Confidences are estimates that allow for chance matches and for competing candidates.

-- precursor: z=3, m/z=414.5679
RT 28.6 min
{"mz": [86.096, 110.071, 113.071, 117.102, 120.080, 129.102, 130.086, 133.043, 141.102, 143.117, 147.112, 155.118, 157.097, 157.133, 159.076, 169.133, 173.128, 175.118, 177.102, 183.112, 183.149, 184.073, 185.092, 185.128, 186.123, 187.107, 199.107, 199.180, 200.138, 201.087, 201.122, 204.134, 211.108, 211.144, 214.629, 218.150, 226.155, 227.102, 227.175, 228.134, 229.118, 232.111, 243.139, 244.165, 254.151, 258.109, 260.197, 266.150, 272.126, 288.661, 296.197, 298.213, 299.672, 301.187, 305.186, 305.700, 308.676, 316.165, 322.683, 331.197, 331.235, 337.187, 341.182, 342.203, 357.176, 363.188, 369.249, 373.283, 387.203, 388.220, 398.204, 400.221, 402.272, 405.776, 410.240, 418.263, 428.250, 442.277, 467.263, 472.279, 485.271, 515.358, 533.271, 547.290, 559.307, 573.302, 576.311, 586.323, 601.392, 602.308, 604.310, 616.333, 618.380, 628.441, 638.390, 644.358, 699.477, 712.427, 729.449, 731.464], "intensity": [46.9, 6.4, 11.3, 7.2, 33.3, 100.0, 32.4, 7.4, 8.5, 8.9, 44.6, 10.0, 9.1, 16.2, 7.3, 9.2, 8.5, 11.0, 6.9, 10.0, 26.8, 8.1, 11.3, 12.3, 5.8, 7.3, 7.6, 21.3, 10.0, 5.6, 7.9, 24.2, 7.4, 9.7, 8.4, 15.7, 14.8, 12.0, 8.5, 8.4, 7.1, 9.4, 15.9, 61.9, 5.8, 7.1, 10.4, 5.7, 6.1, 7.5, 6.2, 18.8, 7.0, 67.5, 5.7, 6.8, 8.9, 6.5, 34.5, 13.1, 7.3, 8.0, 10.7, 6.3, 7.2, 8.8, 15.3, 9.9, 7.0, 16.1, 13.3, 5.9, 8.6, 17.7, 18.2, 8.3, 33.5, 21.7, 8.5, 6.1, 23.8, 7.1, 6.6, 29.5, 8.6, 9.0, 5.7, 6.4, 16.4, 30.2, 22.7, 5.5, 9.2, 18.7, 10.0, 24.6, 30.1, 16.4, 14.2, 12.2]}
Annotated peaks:
  147.112 y1 +K
  244.165 y2 +P
  331.197 y3 +S
  428.250 y4 +P
  214.629 y4^2
  638.390 y6 +PL
  533.271 b4
  604.310 b5 +A
  129.102 y1-H2O
  130.086 y1-NH3
  226.155 y2-H2O
  157.097 y3-H2O^2
  410.240 y4-H2O
  316.165 b2-NH3
  387.203 b3-NH3
  177.102 a1
  576.311 a5
  272.126 internal AEA
  400.221 internal KAEA
  86.096 immonium L/I
  120.080 immonium F
Assignment: [Carbamidomethyl]-FKAEAPLPSPK
Reliability: 65%
Could also be: FK[Carbamidomethyl]AEAPLPSPK, probability 5%; another sequence or form, probability 30%
Neutral mass: 1240.682 Da

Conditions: This one is from Mus musculus. Experimental condition: material: keratinocytes; genotype: Cre-inducible TurboID-MAP3K1 transgenic. The peptides result from digestion with trypsin. Which instrument and fragmentation? Orbitrap Eclipse and HCD.